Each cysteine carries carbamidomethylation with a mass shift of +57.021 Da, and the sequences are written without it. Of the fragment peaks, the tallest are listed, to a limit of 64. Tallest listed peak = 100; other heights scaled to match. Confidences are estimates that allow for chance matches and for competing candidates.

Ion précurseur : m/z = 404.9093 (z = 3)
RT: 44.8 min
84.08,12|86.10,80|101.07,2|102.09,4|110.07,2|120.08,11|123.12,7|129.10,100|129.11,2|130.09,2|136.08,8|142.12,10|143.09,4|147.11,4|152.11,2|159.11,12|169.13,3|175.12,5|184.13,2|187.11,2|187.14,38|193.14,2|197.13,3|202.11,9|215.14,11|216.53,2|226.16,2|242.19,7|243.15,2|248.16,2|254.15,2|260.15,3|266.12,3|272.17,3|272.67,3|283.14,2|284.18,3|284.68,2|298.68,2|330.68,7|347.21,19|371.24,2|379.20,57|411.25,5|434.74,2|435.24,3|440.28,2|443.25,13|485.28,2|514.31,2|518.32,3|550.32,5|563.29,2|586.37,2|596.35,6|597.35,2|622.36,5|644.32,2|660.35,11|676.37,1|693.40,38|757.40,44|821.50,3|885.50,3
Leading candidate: ITLKPPQLM[Oxidation]R
Match confidence: 0.99
Modified residues: oxidation on M9
Share of listed intensity explained: 62%
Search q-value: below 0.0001
Protein match: Eukaryotic initiation factor 2 beta subunit (EIF2beta, D7G233)
Residues: 98-107
Measured neutral mass: 1211.706 Da
Residues the ladder does not order: P6-Q7, L8-M9
Ion assignments:
84.08	immonium K-NH3
86.10	immonium L/I
101.07	immonium Q
175.12	y1
187.14	a2
197.13	b2-H2O
215.14	b2
226.16	int KP
242.19	int LK
298.68	y5-CH4SO^2
330.68	y5^2
347.21	y6-CH4SO^2
371.24	y3-CH4SO
379.20	y6^2
411.25	y7-CH4SO^2
434.74	y7-NH3^2
435.24	y3
440.28	int TLKP
443.25	y7^2
518.32	y9-CH4SO^2
550.32	y9^2
596.35	y5-CH4SO
660.35	y5
693.40	y6-CH4SO
757.40	y6
821.50	y7-CH4SO
885.50	y7

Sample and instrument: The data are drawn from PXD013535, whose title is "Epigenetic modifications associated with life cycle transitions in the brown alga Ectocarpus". The analysed material came from Ectocarpus siliculosus. The digest was prepared with trypsin. The spectra come from Q Exactive HF-X, and fragmentation was by HCD.